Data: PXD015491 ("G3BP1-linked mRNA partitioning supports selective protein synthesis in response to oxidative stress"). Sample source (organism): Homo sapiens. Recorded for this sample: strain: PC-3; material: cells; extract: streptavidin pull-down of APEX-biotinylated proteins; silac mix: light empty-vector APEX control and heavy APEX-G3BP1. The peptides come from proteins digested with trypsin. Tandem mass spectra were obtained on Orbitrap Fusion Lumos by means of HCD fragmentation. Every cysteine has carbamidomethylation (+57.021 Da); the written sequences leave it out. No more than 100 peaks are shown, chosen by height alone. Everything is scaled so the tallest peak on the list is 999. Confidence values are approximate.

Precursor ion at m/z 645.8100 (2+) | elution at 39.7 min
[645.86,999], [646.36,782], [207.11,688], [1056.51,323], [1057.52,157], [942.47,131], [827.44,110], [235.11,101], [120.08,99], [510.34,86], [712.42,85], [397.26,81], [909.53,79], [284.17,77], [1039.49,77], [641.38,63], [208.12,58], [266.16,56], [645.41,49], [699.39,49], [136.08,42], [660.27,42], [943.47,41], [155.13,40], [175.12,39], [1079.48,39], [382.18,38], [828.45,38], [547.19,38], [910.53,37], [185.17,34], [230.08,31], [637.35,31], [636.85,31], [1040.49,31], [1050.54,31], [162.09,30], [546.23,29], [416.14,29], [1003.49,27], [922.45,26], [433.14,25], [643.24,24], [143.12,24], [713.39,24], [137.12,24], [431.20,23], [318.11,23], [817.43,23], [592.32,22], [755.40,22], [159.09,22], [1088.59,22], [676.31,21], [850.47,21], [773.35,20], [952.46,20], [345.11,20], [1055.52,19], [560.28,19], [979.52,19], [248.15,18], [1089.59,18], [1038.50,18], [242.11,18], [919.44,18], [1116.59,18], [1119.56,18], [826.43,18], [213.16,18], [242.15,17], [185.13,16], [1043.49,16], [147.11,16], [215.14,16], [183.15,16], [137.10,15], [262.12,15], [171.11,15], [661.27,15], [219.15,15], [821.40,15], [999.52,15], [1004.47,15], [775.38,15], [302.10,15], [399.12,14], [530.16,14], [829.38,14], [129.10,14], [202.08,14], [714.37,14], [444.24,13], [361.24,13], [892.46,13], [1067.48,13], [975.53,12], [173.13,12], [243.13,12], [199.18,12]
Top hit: SFNDDAMLIEK[+8.0142] (high)
PTMs: a heavy SILAC label on K11
Precursor mass error: +0.1 ppm
Intensity explained: 44%
Bonds covered: 9 of 10
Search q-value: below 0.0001
Protein: Methylcrotonoyl-CoA carboxylase subunit alpha, mitochondrial (MCCC1, Q96RQ3)
Protein positions: 238-248
Species: Homo sapiens
Neutral mass: 1289.605 Da
Fragment matches:
imm F: 120.08
y1-H2O+: 137.12
y1+: 155.13
internal-ND-CO: 202.08
a2+: 207.11
a2+ isotope: 208.12
internal-IE-CO: 215.14
internal-ND: 230.08
b2+: 235.11
internal-IE: 243.13
internal-FN: 262.12
y2-H2O+: 266.16
y2+: 284.17
internal-DDA: 302.10
internal-DAM: 318.11
internal-NDD: 345.11
y3+: 397.26
internal-NDDA: 416.14
internal-DAML: 431.20
internal-DDAM: 433.14
y4+: 510.34
y5+: 641.38
y6+: 712.42
y7+: 827.44
y7+ isotope: 828.45
y8+: 942.47
y8+ isotope: 943.47
y9-H2O+: 1038.50
y9-NH3+: 1039.49
y9-NH3+ isotope: 1040.49
y9+: 1056.51
y9+ isotope: 1057.52